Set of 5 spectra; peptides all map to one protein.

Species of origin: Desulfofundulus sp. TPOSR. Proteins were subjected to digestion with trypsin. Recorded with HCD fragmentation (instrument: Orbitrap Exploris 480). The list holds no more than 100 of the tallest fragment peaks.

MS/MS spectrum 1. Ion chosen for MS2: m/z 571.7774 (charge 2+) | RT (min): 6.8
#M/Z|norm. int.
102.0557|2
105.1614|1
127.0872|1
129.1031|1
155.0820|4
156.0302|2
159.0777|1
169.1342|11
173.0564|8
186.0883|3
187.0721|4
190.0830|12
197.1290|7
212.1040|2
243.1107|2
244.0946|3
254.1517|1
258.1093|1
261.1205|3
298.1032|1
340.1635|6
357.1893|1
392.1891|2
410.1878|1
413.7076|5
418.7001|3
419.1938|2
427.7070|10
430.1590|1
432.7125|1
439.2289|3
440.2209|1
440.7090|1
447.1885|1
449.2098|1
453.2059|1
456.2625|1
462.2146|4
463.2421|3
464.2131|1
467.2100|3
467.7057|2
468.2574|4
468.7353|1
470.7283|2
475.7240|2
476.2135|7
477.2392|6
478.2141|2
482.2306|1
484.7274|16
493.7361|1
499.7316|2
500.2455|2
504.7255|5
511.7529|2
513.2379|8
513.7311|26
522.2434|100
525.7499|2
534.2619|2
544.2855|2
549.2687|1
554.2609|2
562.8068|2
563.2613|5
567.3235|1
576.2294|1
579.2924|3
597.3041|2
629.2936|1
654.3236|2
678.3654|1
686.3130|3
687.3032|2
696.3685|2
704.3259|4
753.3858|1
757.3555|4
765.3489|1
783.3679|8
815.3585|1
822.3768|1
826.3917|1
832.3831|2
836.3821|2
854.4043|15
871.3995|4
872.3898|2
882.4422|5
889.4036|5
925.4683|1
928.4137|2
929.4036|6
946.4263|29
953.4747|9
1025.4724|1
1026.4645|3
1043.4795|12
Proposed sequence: VPGGQKEGEANG, secure, 99%
Assigned peaks: 102.0557 is immonium E; 127.0872 is internal PG-CO; 155.0820 is internal PG; 159.0777 is internal EG-CO; 169.1342 is a2; 173.0564 is y2-NH3; 186.0883 is internal GQ; 187.0721 is internal EG; 190.0830 is y2; 197.1290 is b2; 212.1040 is internal PGG; 243.1107 is y3-H2O; 244.0946 is y3-NH3; 254.1517 is b3; 258.1093 is internal GEA; 261.1205 is y3; 340.1635 is internal PGGQ; 430.1590 is y5-NH3; 432.7125 is b9-H2O 2+; 439.2289 is b5; 447.1885 is y5; 468.2574 is internal PGGQK; 477.2392 is b10 2+; 513.2379 is y11-H2O 2+; 513.7311 is y11-NH3 2+; 522.2434 is y11 2+; 525.7499 is b11-NH3 2+; 534.2619 is b11 2+; 563.2613 is precursor-NH3 2+; 567.3235 is b6; 576.2294 is y6; 597.3041 is internal PGGQKE; 678.3654 is b7-H2O; 686.3130 is y7-H2O; 687.3032 is y7-NH3; 696.3685 is b7; 704.3259 is y7; 753.3858 is b8; 815.3585 is y8-NH3; 832.3831 is y8; 871.3995 is y9-H2O; 882.4422 is b9; 889.4036 is y9; 928.4137 is y10-H2O; 929.4036 is y10-NH3; 946.4263 is y10; 953.4747 is b10; 1025.4724 is y11-H2O; 1026.4645 is y11-NH3; 1043.4795 is y11

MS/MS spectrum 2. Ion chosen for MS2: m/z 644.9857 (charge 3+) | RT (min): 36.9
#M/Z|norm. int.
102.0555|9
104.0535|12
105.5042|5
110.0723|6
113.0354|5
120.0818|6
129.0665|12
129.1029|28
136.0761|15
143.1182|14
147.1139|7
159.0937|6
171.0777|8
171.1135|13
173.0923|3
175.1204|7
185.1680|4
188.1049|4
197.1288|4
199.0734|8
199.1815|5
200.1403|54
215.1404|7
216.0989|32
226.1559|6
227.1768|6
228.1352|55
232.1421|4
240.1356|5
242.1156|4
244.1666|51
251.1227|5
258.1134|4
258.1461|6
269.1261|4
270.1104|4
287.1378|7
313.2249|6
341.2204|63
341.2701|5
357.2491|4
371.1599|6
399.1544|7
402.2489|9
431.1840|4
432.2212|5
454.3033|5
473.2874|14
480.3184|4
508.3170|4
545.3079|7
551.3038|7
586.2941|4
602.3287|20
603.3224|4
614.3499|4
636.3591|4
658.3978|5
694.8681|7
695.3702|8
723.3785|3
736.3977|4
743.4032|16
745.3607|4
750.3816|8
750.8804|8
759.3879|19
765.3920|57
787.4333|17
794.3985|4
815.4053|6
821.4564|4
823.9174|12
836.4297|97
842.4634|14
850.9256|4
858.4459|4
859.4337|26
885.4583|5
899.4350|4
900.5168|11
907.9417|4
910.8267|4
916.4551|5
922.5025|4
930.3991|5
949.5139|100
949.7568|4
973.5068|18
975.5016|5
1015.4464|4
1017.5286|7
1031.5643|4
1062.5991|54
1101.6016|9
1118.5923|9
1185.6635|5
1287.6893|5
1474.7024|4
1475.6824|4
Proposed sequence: TNAEETWKMVEQELPK, secure, 99%
Assigned peaks: 102.0555 is immonium E; 104.0535 is immonium M; 129.1029 is y1-H2O; 147.1139 is y1; 159.0937 is immonium W; 188.1049 is a2; 199.0734 is b2-NH3; 216.0989 is b2; 226.1559 is y2-H2O; 244.1666 is y2; 269.1261 is b3-H2O; 270.1104 is b3-NH3; 287.1378 is b3; 357.2491 is y3; 399.1544 is b4-NH3; 551.3038 is y9 2+; 614.3499 is y5; 694.8681 is y11 2+; 695.3702 is y11 2+ 13C; 743.4032 is y6; 750.3816 is y12-H2O 2+; 750.8804 is y12-NH3 2+; 759.3879 is y12 2+; 815.4053 is y13-NH3 2+; 823.9174 is y13 2+; 842.4634 is y7; 850.9256 is y14-NH3 2+; 859.4337 is y14 2+; 907.9417 is y15-NH3 2+; 916.4551 is y15 2+; 973.5068 is y8; 1101.6016 is y9; 1287.6893 is y10
Further peaks fit a co-eluting peptide: NLLLAYEAGLGR, 2+, precursor 645.37. Ions: 175.1204 is y1; 228.1352 is b2; 232.1421 is y2; 341.2204 is b3; 402.2489 is y4; 454.3033 is b4; 473.2874 is y5; 602.3287 is y6; 765.3920 is y7; 836.4297 is y8; 949.5139 is y9; 1062.5991 is y10

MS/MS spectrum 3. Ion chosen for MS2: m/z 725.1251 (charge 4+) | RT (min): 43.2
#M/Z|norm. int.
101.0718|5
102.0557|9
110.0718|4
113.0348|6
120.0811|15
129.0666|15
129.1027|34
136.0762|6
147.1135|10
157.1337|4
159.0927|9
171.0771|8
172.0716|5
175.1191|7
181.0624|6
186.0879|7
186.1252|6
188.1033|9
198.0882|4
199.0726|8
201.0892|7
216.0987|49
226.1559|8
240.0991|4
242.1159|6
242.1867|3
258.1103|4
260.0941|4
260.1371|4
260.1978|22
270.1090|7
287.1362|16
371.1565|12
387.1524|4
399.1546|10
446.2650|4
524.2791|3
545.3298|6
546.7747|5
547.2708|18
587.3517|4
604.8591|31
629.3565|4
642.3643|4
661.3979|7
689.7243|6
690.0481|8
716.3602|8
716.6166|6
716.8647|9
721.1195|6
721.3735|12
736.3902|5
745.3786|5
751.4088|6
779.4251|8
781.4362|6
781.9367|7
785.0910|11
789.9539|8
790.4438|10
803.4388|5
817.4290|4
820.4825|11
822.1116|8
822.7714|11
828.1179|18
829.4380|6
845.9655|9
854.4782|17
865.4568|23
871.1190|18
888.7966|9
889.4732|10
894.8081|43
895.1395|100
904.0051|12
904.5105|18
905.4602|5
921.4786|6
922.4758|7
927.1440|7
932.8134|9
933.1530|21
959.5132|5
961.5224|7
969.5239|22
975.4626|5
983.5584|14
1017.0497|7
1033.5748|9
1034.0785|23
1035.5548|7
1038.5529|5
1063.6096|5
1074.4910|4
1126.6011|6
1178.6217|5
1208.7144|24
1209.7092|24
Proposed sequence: TNAEETWKMVEQELPKYFKVGEIK, secure, 99%
Assigned peaks: 101.0718 is immonium Q; 102.0557 is immonium E; 120.0811 is immonium F; 129.1027 is y1-H2O; 136.0762 is immonium Y; 147.1135 is y1; 159.0927 is immonium W; 186.0879 is internal NA; 188.1033 is a2; 198.0882 is b2-H2O; 199.0726 is b2-NH3; 201.0892 is internal AE; 216.0987 is b2; 226.1559 is internal PK; 240.0991 is internal EQ-H2O; 242.1867 is y2-H2O; 258.1103 is internal EQ; 260.1978 is y2; 270.1090 is b3-NH3; 287.1362 is b3; 387.1524 is internal EQE; 399.1546 is b4-NH3; 446.2650 is y4; 545.3298 is y5; 547.2708 is internal TWKM; 604.8591 is y10 2+; 661.3979 is y11 2+; 751.4088 is y18 3+; 781.4362 is y13-NH3 2+; 781.9367 is y13-NH3 2+ 13C; 785.0910 is y19 3+; 789.9539 is y13 2+; 820.4825 is y7; 828.1179 is y20 3+; 845.9655 is y14-NH3 2+; 854.4782 is y14 2+; 871.1190 is y21 3+; 894.8081 is y22 3+; 895.1395 is y22 3+ 13C; 904.0051 is y15 2+; 904.5105 is y15 2+ 13C; 932.8134 is y23 3+; 933.1530 is y23 3+ 13C; 969.5239 is y16 2+; 983.5584 is y8; 1033.5748 is y17 2+; 1126.6011 is y18 2+; 1208.7144 is y10; 1209.7092 is y10 13C

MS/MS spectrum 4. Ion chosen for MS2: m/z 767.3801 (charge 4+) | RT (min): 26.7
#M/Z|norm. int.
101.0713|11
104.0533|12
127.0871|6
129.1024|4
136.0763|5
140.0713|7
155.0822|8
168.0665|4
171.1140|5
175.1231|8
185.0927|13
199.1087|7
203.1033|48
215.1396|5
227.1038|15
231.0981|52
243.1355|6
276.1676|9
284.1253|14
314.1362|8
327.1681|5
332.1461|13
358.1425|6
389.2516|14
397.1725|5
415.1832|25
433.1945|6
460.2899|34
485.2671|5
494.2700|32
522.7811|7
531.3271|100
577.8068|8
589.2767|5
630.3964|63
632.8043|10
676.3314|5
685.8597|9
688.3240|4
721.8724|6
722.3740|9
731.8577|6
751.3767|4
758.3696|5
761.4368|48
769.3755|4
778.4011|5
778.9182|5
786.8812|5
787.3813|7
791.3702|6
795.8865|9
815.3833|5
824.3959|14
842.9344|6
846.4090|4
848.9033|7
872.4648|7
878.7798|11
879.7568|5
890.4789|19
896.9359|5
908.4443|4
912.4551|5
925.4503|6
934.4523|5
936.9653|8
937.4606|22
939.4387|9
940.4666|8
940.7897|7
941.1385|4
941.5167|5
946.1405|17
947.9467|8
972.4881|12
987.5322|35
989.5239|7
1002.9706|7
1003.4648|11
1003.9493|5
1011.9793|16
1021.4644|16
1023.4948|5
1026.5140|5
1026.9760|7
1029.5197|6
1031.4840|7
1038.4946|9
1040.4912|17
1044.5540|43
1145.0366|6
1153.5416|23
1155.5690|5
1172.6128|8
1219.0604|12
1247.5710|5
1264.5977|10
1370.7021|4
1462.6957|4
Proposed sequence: TETTPYGRDPEKTGYPTQGPEMVAAITR, secure, 99%
Assigned peaks: 101.0713 is immonium Q; 104.0533 is immonium M; 127.0871 is internal GP-CO; 136.0763 is immonium Y; 155.0822 is internal GP; 171.1140 is internal VA; 199.1087 is internal TP; 203.1033 is a2; 215.1396 is internal IT; 227.1038 is internal PE; 231.0981 is b2; 276.1676 is y2; 284.1253 is internal GPE; 314.1362 is b3-H2O; 327.1681 is internal PTQ; 332.1461 is b3; 358.1425 is internal PEM; 389.2516 is y3; 415.1832 is b4-H2O; 433.1945 is b4; 460.2899 is y4; 485.2671 is y9-H2O 2+; 494.2700 is y9 2+; 522.7811 is y10 2+; 531.3271 is y5; 577.8068 is y11-H2O 2+; 589.2767 is internal PYGRD; 630.3964 is y6; 676.3314 is internal PEKTGY; 685.8597 is y13 2+; 688.3240 is b12 2+; 761.4368 is y7; 848.9033 is b15 2+; 872.4648 is y8-H2O; 878.7798 is y24 3+; 890.4789 is y8; 912.4551 is y25 3+; 939.4387 is b17-NH3 2+; 946.1405 is y26 3+; 947.9467 is b17 2+; 987.5322 is y9; 1002.9706 is b18-H2O 2+; 1003.4648 is b18-H2O 2+ 13C; 1011.9793 is b18 2+; 1021.4644 is b9; 1031.4840 is b19-H2O 2+; 1040.4912 is b19 2+; 1044.5540 is y10; 1153.5416 is b21 2+; 1172.6128 is y11; 1219.0604 is b22 2+; 1370.7021 is y13

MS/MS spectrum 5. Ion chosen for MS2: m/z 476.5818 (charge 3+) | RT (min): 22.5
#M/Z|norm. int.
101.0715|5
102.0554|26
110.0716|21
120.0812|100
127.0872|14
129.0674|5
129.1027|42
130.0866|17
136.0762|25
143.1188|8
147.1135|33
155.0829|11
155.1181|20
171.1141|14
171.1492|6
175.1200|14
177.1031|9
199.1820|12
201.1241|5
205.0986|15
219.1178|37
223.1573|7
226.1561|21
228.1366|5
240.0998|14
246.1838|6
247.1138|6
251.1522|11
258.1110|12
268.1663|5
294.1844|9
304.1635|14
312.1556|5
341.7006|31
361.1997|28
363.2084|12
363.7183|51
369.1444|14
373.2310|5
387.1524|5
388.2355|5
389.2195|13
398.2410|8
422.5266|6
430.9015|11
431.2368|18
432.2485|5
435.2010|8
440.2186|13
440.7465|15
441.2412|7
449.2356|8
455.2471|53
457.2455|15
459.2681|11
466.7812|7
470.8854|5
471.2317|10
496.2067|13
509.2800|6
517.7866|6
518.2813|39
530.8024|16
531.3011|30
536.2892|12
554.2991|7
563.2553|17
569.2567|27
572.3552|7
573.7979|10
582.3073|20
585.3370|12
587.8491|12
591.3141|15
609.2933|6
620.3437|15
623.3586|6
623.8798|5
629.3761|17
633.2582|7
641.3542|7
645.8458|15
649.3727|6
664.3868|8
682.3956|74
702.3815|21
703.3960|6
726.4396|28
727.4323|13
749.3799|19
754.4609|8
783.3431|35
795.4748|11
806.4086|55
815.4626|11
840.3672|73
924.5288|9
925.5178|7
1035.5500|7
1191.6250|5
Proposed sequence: M[Oxidation]VEQELPKYFK, secure, 99%
Assigned peaks: 101.0715 is immonium Q; 102.0554 is immonium E; 120.0812 is immonium F; 129.1027 is y1-H2O; 130.0866 is y1-NH3; 136.0762 is immonium Y; 147.1135 is y1; 219.1178 is a2; 247.1138 is b2; 294.1844 is y2; 312.1556 is b3-CH4SO; 341.7006 is y5 2+; 369.1444 is internal EQE-H2O; 387.1524 is internal EQE; 389.2195 is internal PKY; 398.2410 is y6 2+; 440.2186 is y3-NH3; 455.2471 is precursor-CH4SO 3+; 457.2455 is y3; 517.7866 is y8-H2O 2+; 518.2813 is y8-NH3 2+; 536.2892 is internal PKYF; 569.2567 is b5-CH4SO; 582.3073 is y9-H2O 2+; 585.3370 is y4; 591.3141 is y9 2+; 633.2582 is b5; 682.3956 is y5; 795.4748 is y6; 924.5288 is y7; 1035.5500 is y8-NH3

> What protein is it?
2-oxoglutarate ferredoxin oxidoreductase subunit beta (SAMN02745219_02101, A0A1M6HU90, Desulfofundulus thermosubterraneus).

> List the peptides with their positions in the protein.
TETTPYGRDPEKTGYPTQGPEMVAAITR (144-171), TNAEETWKMVEQELPK (219-234), TNAEETWKMVEQELPKYFKVGEIK (219-242), MVEQELPKYFK (227-237), VPGGQKEGEANG (243-254).

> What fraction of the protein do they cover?
The coverage comes to 64 of 254 residues, or 25%.